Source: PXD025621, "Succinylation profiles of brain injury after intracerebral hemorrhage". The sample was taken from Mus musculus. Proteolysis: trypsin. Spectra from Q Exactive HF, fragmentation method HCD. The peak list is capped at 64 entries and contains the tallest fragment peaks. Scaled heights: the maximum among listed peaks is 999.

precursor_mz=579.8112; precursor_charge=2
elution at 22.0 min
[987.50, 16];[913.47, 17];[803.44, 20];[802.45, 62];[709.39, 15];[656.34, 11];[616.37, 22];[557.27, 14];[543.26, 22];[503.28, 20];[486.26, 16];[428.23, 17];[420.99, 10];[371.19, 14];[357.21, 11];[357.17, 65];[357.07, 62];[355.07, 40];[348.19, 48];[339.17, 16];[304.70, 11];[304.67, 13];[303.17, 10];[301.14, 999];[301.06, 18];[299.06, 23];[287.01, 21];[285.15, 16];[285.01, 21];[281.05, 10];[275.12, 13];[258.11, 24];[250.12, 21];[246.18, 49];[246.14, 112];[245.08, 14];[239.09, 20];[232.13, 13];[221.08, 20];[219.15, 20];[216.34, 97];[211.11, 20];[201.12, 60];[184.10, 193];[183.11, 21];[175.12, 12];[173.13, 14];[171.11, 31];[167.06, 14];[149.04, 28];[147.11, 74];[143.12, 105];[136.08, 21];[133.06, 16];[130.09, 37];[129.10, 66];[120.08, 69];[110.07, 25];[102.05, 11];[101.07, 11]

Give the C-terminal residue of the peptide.
Lysine (K)

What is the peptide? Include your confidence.
K[+100.0160]QWLQEVK, secure, 99%

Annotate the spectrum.
mz,ion
147.11,y1
129.10,y1-H2O
357.17,b2
802.45,y6
201.12,a1
246.18,y2
130.09,y1-NH3
543.26,b3
616.37,y5
503.28,y4
913.47,y7-NH3
339.17,b2-H2O
486.26,y4-NH3
101.07,immonium Q
656.34,b4
357.21,y3-H2O
102.05,immonium E

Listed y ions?
y1, y2, y4, y5 and y6.

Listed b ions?
b2, b3 and b4.

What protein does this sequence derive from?
Aspartate aminotransferase, mitochondrial (Got2, P05202), residues 338 to 345.